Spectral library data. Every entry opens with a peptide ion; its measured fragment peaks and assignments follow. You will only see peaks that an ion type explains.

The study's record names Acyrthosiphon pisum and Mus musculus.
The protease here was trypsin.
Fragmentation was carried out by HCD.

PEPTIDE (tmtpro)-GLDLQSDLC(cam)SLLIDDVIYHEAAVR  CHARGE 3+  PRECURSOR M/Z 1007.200
110.0713 44 imm H
136.0759 43 imm Y
175.1192 50 y1
316.1501 18 SDL internal
344.1461 17 IDD internal
545.3027 19 y5
590.3478 95 b3
682.3621 39 y6
703.4296 72 b4
831.4875 68 b5
845.4279 63 y7
958.5114 37 y8
1033.5468 100 b7
1057.5747 25 y9
1146.6324 49 b8
1172.6093 42 y10
1287.6381 68 y11
1400.7195 65 y12
1513.7988 38 y13
1514.8065 54 y13 M+1
Reliability: 99%

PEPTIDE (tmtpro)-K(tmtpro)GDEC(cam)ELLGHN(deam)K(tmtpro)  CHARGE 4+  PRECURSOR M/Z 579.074
110.0713 100 imm H
195.0877 9 GH internal
305.2146 15 cleaved tag
352.2068 16 y3^2
380.7171 9 y4^2
451.3202 58 y1
455.2866 13 b3^2
519.8078 9 b4^2
566.3472 49 y2
599.8228 13 b5^2
664.3445 63 b6^2
720.8862 38 b7^2
760.4275 17 y4
777.4303 11 b8^2
805.9393 16 b9^2
Reliability: 99%